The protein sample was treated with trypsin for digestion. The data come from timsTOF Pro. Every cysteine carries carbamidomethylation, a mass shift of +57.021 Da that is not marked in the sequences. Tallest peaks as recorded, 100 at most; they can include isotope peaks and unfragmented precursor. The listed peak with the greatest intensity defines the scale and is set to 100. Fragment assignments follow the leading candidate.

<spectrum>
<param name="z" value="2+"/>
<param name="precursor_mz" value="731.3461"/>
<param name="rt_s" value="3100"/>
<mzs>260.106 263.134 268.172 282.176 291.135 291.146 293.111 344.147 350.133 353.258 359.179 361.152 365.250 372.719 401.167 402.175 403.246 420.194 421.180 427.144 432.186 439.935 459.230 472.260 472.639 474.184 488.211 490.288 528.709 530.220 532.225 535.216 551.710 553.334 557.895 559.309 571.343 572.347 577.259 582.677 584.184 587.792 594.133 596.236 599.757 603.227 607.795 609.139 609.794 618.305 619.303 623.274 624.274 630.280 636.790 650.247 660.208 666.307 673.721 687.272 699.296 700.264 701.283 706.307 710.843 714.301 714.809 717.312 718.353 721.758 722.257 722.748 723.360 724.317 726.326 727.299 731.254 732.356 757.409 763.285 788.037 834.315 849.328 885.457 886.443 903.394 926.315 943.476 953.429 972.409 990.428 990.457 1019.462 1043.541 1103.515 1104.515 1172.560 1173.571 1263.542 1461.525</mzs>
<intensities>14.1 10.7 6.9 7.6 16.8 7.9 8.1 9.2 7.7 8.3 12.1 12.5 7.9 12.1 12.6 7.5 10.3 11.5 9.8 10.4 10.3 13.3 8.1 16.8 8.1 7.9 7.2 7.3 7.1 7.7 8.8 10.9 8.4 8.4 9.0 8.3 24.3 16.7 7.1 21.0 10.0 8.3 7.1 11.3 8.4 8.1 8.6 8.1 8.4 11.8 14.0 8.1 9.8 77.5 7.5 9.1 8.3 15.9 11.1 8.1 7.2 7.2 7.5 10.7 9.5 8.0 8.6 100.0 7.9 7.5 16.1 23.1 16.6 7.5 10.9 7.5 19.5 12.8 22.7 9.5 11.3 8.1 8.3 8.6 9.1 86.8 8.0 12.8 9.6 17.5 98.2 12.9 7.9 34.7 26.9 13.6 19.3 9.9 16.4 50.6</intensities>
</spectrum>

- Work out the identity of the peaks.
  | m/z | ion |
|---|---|
| 359.179 | b3 |
| 361.152 | internal CLS |
| 472.260 | b4 |
| 623.274 | y10-H2O++ |
| 630.280 | y5 |
| 699.296 | y6-H2O |
| 717.312 | y6 |
| 903.394 | y7 |
| 972.409 | y8-H2O |
| 990.428 | y8 |
| 1103.515 | y9 |
| 1104.515 | y9 isotope |
| 1263.542 | y10 |

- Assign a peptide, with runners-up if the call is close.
  VVCLSWSPDNER
Posterior probability: 99%
Runners-up: n/a